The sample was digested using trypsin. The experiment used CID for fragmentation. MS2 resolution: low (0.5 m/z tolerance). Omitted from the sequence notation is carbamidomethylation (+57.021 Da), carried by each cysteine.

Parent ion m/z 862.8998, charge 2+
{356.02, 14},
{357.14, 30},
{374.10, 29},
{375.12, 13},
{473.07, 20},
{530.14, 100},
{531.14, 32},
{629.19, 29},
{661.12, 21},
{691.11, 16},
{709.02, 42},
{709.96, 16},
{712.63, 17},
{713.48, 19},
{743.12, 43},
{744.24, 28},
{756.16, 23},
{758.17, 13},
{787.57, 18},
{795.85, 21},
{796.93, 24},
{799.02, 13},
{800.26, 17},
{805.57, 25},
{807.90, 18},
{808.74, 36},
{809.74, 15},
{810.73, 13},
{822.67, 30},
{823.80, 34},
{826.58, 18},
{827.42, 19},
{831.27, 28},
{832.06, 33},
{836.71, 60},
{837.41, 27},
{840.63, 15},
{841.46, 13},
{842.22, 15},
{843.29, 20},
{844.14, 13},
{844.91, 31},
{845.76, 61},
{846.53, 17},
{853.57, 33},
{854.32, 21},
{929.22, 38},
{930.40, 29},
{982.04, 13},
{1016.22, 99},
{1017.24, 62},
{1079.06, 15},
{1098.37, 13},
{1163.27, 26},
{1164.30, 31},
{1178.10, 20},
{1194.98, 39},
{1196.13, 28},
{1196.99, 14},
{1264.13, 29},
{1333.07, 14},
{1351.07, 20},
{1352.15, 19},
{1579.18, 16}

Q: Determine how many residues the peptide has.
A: 16 residues in total.

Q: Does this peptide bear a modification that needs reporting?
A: No reportable modification.

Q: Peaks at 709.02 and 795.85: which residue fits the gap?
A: The gap is 86.83, which matches serine (S), residue mass 87.03.

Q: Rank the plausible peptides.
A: DGQCTFSADNVGVQVK
How sure: high, 99%

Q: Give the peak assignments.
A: y3-H2O = 356.02, y3 = 374.10, y4 = 473.07, y5 = 530.14, y5 13C = 531.14, y6 = 629.19, b6-H2O = 691.11, b6 = 709.02, b6 13C = 709.96, y13 2+ = 712.63, y7 = 743.12, b7 = 795.85, p-H2O 2+ = 853.57, y9 = 929.22, b9 = 982.04, y10 = 1016.22, y10 13C = 1017.24, b10-NH3 = 1079.06, y11 = 1163.27, b11-NH3 = 1178.10

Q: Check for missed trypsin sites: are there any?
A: Missed sites: 0.

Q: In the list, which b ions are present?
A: b6, b7 and b9.

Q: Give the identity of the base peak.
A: m/z 530.14 corresponds to y5, i.e. the last 5 residues (GVQVK), charge 1+.

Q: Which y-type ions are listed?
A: y3, y4, y5, y6, y7, y9, y10, y11 and y13.